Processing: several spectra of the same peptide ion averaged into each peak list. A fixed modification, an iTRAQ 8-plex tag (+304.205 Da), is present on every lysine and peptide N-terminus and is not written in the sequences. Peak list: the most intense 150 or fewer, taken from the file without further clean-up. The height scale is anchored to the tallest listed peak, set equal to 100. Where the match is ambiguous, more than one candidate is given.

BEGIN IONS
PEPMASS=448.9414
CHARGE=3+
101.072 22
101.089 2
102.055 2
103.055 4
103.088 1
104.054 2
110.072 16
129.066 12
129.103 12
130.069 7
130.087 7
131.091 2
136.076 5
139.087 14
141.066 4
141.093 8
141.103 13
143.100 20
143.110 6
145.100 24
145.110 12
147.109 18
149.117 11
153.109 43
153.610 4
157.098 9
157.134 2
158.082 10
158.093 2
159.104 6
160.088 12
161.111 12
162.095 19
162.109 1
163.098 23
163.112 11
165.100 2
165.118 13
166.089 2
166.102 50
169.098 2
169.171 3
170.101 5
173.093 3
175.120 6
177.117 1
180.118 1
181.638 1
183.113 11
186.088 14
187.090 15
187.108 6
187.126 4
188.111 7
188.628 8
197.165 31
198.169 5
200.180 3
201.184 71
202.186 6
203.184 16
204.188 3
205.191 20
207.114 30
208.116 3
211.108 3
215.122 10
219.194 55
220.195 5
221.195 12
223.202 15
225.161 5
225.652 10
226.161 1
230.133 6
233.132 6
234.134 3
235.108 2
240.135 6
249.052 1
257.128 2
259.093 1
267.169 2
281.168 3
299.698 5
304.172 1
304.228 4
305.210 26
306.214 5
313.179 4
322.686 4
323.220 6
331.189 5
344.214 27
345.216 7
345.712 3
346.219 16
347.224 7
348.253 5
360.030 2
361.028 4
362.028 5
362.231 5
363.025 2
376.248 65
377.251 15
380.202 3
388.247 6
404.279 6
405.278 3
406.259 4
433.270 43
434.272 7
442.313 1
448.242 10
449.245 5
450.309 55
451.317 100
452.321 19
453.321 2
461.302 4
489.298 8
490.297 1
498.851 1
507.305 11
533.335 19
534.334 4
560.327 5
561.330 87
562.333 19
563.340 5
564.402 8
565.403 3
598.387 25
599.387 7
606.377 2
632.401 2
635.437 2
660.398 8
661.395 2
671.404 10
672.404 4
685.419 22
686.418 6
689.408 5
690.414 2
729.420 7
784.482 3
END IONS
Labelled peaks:
451.317,y1
226.161,y1++
598.387,y2
299.698,y2++
685.419,y3
784.482,y4
376.248,b1
433.270,b2
561.330,b3
660.398,b4
729.420,b5-H2O
348.253,a1
405.278,a2
533.335,a3
632.401,a4
101.072,imm(Q)
305.210,tag ion
306.214,tag ion iso1
377.251,b1 iso1
434.272,b2 iso1
452.321,y1 iso1
453.321,y1 iso2
534.334,a3 iso1
562.333,b3 iso1
563.340,b3 iso2
599.387,y2 iso1
661.395,b4 iso1
686.418,y3 iso1
Candidate peptides: {"AGQVSFK": 0.99}
Modified residues: only the fixed ones; Calculated monoisotopic mass: 1343.8023 Da; Share of listed intensity explained: 33%; Protein's organism: Escherichia coli; Stretches of unproven order: none

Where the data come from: Organism: Escherichia coli. The data were collected using HCD fragmentation.